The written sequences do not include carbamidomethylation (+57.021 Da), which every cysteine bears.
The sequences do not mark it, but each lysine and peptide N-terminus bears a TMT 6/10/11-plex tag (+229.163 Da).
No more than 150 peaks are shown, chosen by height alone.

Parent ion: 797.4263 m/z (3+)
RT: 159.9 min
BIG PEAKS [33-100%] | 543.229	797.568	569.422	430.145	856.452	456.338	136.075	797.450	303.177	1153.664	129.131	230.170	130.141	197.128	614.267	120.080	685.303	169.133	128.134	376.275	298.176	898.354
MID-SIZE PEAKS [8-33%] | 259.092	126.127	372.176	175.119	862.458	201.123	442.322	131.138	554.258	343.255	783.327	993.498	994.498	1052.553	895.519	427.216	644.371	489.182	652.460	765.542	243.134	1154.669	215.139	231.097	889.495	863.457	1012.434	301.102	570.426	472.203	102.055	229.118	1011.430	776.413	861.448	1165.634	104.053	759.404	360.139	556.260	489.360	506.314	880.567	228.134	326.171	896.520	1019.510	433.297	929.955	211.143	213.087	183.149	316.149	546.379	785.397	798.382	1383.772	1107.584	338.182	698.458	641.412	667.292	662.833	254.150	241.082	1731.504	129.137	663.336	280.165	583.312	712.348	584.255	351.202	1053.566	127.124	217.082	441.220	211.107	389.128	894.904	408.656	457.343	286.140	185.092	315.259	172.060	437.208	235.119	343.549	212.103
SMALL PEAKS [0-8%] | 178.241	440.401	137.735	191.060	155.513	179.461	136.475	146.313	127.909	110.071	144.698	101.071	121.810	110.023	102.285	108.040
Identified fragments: 175.119 y1, 338.182 y2, 554.258 y4, 783.327 y7, 898.354 y8, 1011.430 y9, 343.255 b1, 442.322 b2, 652.460 b4, 765.542 b5, 880.567 b6, 1153.664 b9, 315.259 a1, 102.055 E immonium, 136.075 Y immonium, 230.170 tag ion, 126.127 reporter, 127.124 reporter, 128.134 reporter, 129.131 reporter, 129.137 reporter, 130.141 reporter, 131.138 reporter, 1012.434 y9 iso1, 1154.669 b9 iso1
First choice: LVPLLDTGDIIIDGGN(+0.98)SEYR, 0.95
Monoisotopic mass: 2389.2580 Da
Intensity explained: 25%
Backbone bonds with an ion: 12 of 19

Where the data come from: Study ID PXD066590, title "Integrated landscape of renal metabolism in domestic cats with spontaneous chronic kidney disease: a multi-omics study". Species: Felis catus. Experimental condition: material: kidney cortex. Digestion enzyme: trypsin. MS/MS acquired on Orbitrap Fusion Lumos.